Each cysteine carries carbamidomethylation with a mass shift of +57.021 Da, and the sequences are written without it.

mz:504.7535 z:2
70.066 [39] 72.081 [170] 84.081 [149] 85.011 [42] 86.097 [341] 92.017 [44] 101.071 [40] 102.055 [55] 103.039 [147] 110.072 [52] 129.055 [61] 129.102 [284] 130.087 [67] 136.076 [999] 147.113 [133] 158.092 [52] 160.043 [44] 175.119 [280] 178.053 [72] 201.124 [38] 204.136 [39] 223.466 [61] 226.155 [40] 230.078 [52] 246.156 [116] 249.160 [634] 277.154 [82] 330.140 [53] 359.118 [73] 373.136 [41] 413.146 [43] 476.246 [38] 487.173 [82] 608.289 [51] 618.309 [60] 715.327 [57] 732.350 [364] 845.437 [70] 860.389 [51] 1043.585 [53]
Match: YLNDEQVK, probability 0.99
PTMs: none
Theoretical neutral mass: 1007.4924 Da
Precursor mass error: +0.1 ppm
Share of listed intensity explained: 71%
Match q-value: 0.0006
Species: Saccharomyces cerevisiae
Precursor neutral mass: 1007.492 Da
Annotation:
70.066 [39](?) 72.081 [170](V immonium) 84.081 [149](K-17 immonium) 85.011 [42](?) 86.097 [341](L/I immonium) 92.017 [44](?) 101.071 [40](Q immonium) 102.055 [55](E immonium) 103.039 [147](?) 110.072 [52](?) 129.055 [61](?) 129.102 [284](y1-18) 130.087 [67](y1-17) 136.076 [999](Y immonium) 147.113 [133](y1) 158.092 [52](?) 160.043 [44](?) 175.119 [280](?) 178.053 [72](?) 201.124 [38](?) 204.136 [39](?) 223.466 [61](?) 226.155 [40](?) 230.078 [52](ND internal) 246.156 [116](?) 249.160 [634](a2) 277.154 [82](b2) 330.140 [53](?) 359.118 [73](NDE internal) 373.136 [41](DEQ internal) 413.146 [43](?) 476.246 [38](?) 487.173 [82](?) 608.289 [51](?) 618.309 [60](y5) 715.327 [57](y6-17) 732.350 [364](y6) 845.437 [70](y7) 860.389 [51](?) 1043.585 [53](?)

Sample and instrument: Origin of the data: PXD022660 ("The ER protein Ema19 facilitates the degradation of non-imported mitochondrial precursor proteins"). Species in the dataset: Chlamydomonas reinhardtii and Saccharomyces cerevisiae. Sample conditions: material: cell lysate; medium: full medium with 2% glucose; extract: GFP-Trap co-immunoprecipitation, on-bead tryptic digest. The digesting enzyme was trypsin. MS/MS acquired on Q Exactive HF. These are deconvoluted peaks, so an ion of higher charge, the precursor included, can appear at its 1+ m/z.